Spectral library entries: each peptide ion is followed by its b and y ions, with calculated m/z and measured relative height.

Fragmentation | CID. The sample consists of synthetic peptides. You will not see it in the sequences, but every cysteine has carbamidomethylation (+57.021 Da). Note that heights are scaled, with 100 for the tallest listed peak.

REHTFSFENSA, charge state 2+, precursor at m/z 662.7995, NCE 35
[
[286.151, 7%] b2+
[291.130, 5%] y3+
[336.167, 1%] b5++
[379.683, 2%] b6++
[420.173, 4%] y4+
[423.210, 16%] b3+
[453.217, 3%] b7++
[517.738, 29%] b8++
[520.228, 2%] y9++
[524.258, 16%] b4+
[567.241, 10%] y5+
[574.760, 89%] b9++
[618.276, 100%] b10++
[654.273, 93%] y6+
[671.326, 31%] b5+
[758.358, 16%] b6+
[801.341, 7%] y7+
[902.389, 6%] y8+
[905.426, 27%] b7+
[1034.469, 29%] b8+
[1039.448, 4%] y9+
[1148.512, 3%] b9+
[1168.491, 1%] y10+
]

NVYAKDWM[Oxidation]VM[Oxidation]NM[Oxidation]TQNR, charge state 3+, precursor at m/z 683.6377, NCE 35
[
[209.114, 1%] y3++
[214.119, 3%] b2+
[289.162, 1%] y2+
[333.155, 1%] y5++
[346.174, 1%] b6++
[377.182, 3%] b3+
[390.177, 1%] y6++
[417.220, 1%] y3+
[439.214, 1%] b7++
[448.219, 1%] b4+
[463.695, 2%] y7++
[512.732, 1%] b8++
[513.229, 3%] y8++
[518.268, 4%] y4+
[562.266, 3%] b9++
[576.314, 1%] b5+
[586.746, 2%] y9++
[635.783, 4%] b10++
[665.304, 17%] y5+
[691.341, 1%] b6+
[737.300, 2%] y11++
[766.323, 3%] b12++
[779.346, 3%] y6+
[801.347, 5%] y12++
[816.846, 1%] b13++
[836.866, 14%] y13++
[877.420, 1%] b7+
[880.876, 1%] b14++
[918.397, 100%] y14++
[926.382, 4%] y7+
[937.897, 1%] b15++
[967.932, 1%] y15++
[1024.456, 1%] b8+
[1025.450, 2%] y8+
[1123.524, 1%] b9+
[1172.486, 1%] y9+
[1270.559, 1%] b10+
[1473.592, 1%] y11+
]

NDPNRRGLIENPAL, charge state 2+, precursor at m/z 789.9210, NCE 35
[
[230.077, 1%] b2+
[300.192, 1%] y3+
[327.130, 1%] b3+
[405.702, 1%] b7++
[414.235, 1%] y4+
[441.173, 1%] b4+
[462.244, 1%] b8++
[518.786, 1%] b9++
[543.277, 1%] y5+
[569.838, 1%] y10++
[583.307, 4%] b10++
[597.274, 1%] b5+
[626.860, 1%] y11++
[640.329, 2%] b11++
[656.361, 1%] y6+
[675.386, 100%] y12++
[688.855, 1%] b12++
[724.374, 2%] b13++
[753.375, 1%] b6+
[769.445, 1%] y7+
[810.397, 1%] b7+
[826.467, 1%] y8+
[923.481, 1%] b8+
[982.568, 1%] y9+
[1036.565, 1%] b9+
[1138.669, 1%] y10+
[1165.607, 1%] b10+
[1279.650, 1%] b11+
[1349.765, 1%] y12+
[1376.703, 1%] b12+
[1447.740, 1%] b13+
]

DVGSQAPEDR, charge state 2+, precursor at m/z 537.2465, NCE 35
[
[175.119, 2%] y1+
[215.103, 23%] b2+
[272.124, 8%] b3+
[290.146, 4%] y2+
[358.172, 3%] y6++
[359.156, 16%] b4+
[401.688, 5%] y7++
[419.188, 2%] y3+
[430.199, 41%] y8++
[479.733, 4%] y9++
[487.215, 32%] b5+
[516.241, 100%] y4+
[558.252, 61%] b6+
[587.278, 79%] y5+
[655.305, 1%] b7+
[715.337, 28%] y6+
[784.347, 4%] b8+
[802.369, 13%] y7+
[859.390, 96%] y8+
[899.374, 3%] b9+
]

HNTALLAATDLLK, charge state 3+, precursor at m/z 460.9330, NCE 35
[
[147.113, 4%] y1+
[177.082, 1%] b3++
[187.144, 1%] y3++
[212.601, 1%] b4++
[252.109, 1%] b2+
[260.197, 4%] y2+
[269.143, 7%] b5++
[295.181, 2%] y5++
[325.685, 74%] b6++
[330.700, 8%] y6++
[353.157, 3%] b3+
[361.203, 100%] b7++
[366.219, 34%] y7++
[373.281, 2%] y3+
[396.722, 41%] b8++
[422.761, 39%] y8++
[424.194, 13%] b4+
[447.246, 25%] b9++
[479.303, 3%] y9++
[488.308, 14%] y4+
[504.759, 1%] b10++
[514.821, 1%] y10++
[537.278, 87%] b5+
[561.301, 16%] b11++
[565.345, 1%] y11++
[589.356, 46%] y5+
[617.843, 36%] b12++
[622.366, 1%] y12++
[650.362, 60%] b6+
[660.393, 76%] y6+
[721.399, 13%] b7+
[731.430, 49%] y7+
[792.436, 2%] b8+
[844.514, 4%] y8+
[893.484, 1%] b9+
[957.598, 1%] y9+
[1008.511, 1%] b10+
[1121.595, 1%] b11+
]

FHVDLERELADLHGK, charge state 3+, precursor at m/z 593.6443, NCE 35
[
[204.134, 1%] y2+
[227.642, 1%] y4++
[250.119, 1%] b4++
[285.135, 25%] b2+
[285.156, 25%] y5++
[306.661, 1%] b5++
[341.193, 1%] y3+
[371.182, 1%] b6++
[377.216, 1%] y7++
[384.203, 8%] b3+
[441.738, 1%] y8++
[449.233, 2%] b7++
[454.277, 11%] y4+
[499.230, 3%] b4+
[513.754, 3%] b8++
[519.788, 4%] y9++
[569.304, 2%] y5+
[570.296, 5%] b9++
[584.309, 11%] y10++
[605.814, 2%] b10++
[612.314, 1%] b5+
[640.852, 10%] y11++
[663.328, 20%] b11++
[698.365, 26%] y12++
[719.870, 2%] b12++
[741.357, 2%] b6+
[747.899, 100%] y13++
[753.425, 1%] y7+
[788.399, 4%] b13++
[816.429, 4%] y14++
[816.910, 4%] b14++
[882.468, 1%] y8+
[897.458, 1%] b7+
[1026.500, 1%] b8+
[1038.569, 1%] y9+
[1139.584, 1%] b9+
[1280.696, 1%] y11+
[1325.648, 1%] b11+
[1438.733, 1%] b12+
]

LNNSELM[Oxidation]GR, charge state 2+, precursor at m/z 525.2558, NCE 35
[
[175.119, 28%] y1+
[228.134, 40%] b2+
[232.140, 19%] y2+
[311.155, 1%] y5++
[342.177, 11%] b3+
[354.671, 2%] y6++
[379.176, 29%] y3+
[411.692, 15%] y7++
[429.209, 11%] b4+
[468.714, 46%] y8++
[492.260, 64%] y4+
[558.252, 12%] b5+
[621.302, 45%] y5+
[671.336, 5%] b6+
[708.334, 56%] y6+
[818.371, 7%] b7+
[822.377, 100%] y7+
[875.393, 2%] b8+
[936.420, 11%] y8+
]

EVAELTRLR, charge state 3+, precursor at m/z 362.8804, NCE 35
[
[175.119, 1%] y1+
[222.656, 2%] y3++
[229.118, 1%] b2+
[273.180, 15%] y4++
[288.203, 3%] y2+
[300.155, 1%] b3+
[329.722, 100%] y5++
[394.243, 34%] y6++
[400.219, 1%] b7++
[429.761, 50%] y7++
[799.431, 1%] b7+
]

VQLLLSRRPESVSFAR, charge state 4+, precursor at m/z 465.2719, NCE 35
[
[175.119, 3%] y1+
[197.116, 2%] y3++
[228.134, 63%] b2+
[240.632, 4%] y4++
[246.156, 6%] y2+
[290.166, 1%] y5++
[333.682, 1%] y6++
[341.218, 7%] b3+
[350.189, 1%] y9+++
[355.229, 1%] b9+++
[393.224, 11%] y3+
[402.223, 2%] y10+++
[427.254, 8%] b11+++
[431.234, 5%] y11+++
[446.730, 8%] y8++
[454.302, 12%] b4+
[460.277, 1%] b12+++
[468.928, 1%] y12+++
[480.257, 22%] y4+
[483.814, 5%] b8++
[489.288, 12%] b13+++
[506.623, 100%] y13+++
[524.780, 2%] y9++
[532.340, 2%] b9++
[538.310, 13%] b14+++
[561.990, 4%] b15+++
[567.386, 5%] b5+
[579.325, 2%] y5+
[596.862, 3%] b10++
[640.378, 34%] b11++
[646.347, 1%] y11++
[654.419, 1%] b6+
[666.357, 3%] y6+
[689.912, 21%] b12++
[702.889, 1%] y12++
[733.428, 7%] b13++
[759.431, 1%] y13++
[795.400, 1%] y7+
[806.962, 2%] b14++
[810.520, 1%] b7+
[842.481, 1%] b15++
[892.452, 1%] y8+
]

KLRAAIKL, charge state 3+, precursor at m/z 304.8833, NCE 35
[
[121.597, 1%] b2++
[132.102, 8%] y1+
[187.144, 1%] y3++
[222.663, 1%] y4++
[235.166, 1%] b4++
[242.186, 1%] b2+
[258.181, 1%] y5++
[260.197, 2%] y2+
[270.684, 1%] b5++
[327.227, 5%] b6++
[336.232, 8%] y6++
[373.281, 2%] y3+
[392.774, 100%] y7++
[398.287, 2%] b3+
[444.318, 1%] y4+
[469.325, 1%] b4+
[515.355, 1%] y5+
[540.362, 1%] b5+
[653.446, 1%] b6+
[671.456, 1%] y6+
]

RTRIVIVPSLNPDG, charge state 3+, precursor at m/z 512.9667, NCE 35
[
[191.066, 1%] y2+
[258.156, 1%] b2+
[264.174, 1%] b4++
[288.119, 15%] y3+
[313.708, 1%] b5++
[370.250, 1%] b6++
[402.162, 2%] y4+
[414.257, 1%] b3+
[419.785, 2%] b7++
[468.311, 1%] b8++
[515.246, 1%] y5+
[527.341, 1%] b4+
[568.369, 5%] b10++
[602.278, 1%] y6+
[625.391, 100%] b11++
[640.372, 1%] y12++
[673.917, 1%] b12++
[699.331, 1%] y7+
[731.430, 2%] b13++
[739.494, 1%] b6+
[798.399, 1%] y8+
[838.562, 1%] b7+
[911.483, 1%] y9+
[935.615, 1%] b8+
[1010.552, 1%] y10+
]

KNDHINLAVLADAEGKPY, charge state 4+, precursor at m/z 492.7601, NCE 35
[
[182.081, 2%] y1+
[203.443, 1%] b5+++
[241.458, 1%] b6+++
[243.145, 1%] b2+
[248.119, 1%] b4++
[279.134, 6%] y2+
[279.152, 6%] b7+++
[297.150, 3%] y5++
[304.661, 1%] b5++
[332.669, 17%] y6++
[335.854, 1%] b9+++
[358.172, 1%] b3+
[361.683, 1%] b6++
[373.549, 2%] b10+++
[390.182, 11%] y7++
[397.228, 19%] b11+++
[407.229, 2%] y3+
[418.225, 1%] b7++
[425.701, 3%] y8++
[435.570, 16%] b12+++
[453.743, 2%] b8++
[459.249, 54%] b13+++
[464.250, 75%] y4+
[482.243, 2%] y9++
[502.263, 9%] b14+++
[503.277, 32%] b9++
[521.271, 3%] b15+++
[531.777, 1%] y10++
[559.819, 43%] b10++
[563.969, 12%] b16+++
[567.295, 1%] y11++
[575.965, 1%] y16+++
[593.293, 31%] y5+
[595.338, 36%] b11++
[596.320, 34%] b17+++
[608.315, 1%] b5+
[613.979, 1%] y17+++
[652.852, 100%] b12++
[664.330, 6%] y6+
[680.859, 1%] y13++
[688.370, 39%] b13++
[722.358, 1%] b6+
[752.891, 1%] b14++
[779.357, 3%] y7+
[781.402, 2%] b15++
[805.930, 1%] y15++
[835.442, 1%] b7+
[845.450, 1%] b16++
[850.394, 1%] y8+
[906.479, 1%] b8+
[1005.548, 1%] b9+
]

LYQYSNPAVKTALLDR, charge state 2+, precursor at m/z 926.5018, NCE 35
[
[277.155, 2%] b2+
[290.146, 1%] y2+
[403.230, 4%] y3+
[405.213, 8%] b3+
[458.285, 1%] y8++
[516.314, 7%] y4+
[542.330, 5%] y10++
[568.277, 6%] b4+
[587.351, 10%] y5+
[599.351, 2%] y11++
[633.330, 1%] b11++
[642.867, 4%] y12++
[655.309, 3%] b5+
[668.848, 1%] b12++
[688.399, 27%] y6+
[724.399, 19%] y13++
[725.390, 3%] b13++
[769.352, 6%] b6+
[781.932, 1%] b14++
[788.428, 34%] y14++
[816.494, 35%] y7+
[839.446, 1%] b15++
[866.404, 1%] b7+
[869.960, 18%] y15++
[915.562, 10%] y8+
[937.441, 2%] b8+
[986.599, 6%] y9+
[1036.510, 8%] b9+
[1083.652, 100%] y10+
[1164.605, 1%] b10+
[1197.695, 27%] y11+
[1265.652, 4%] b11+
[1284.727, 32%] y12+
[1336.690, 4%] b12+
[1447.790, 17%] y13+
[1449.774, 4%] b13+
[1562.858, 1%] b14+
[1575.849, 3%] y14+
[1677.885, 13%] b15+
[1738.912, 1%] y15+
]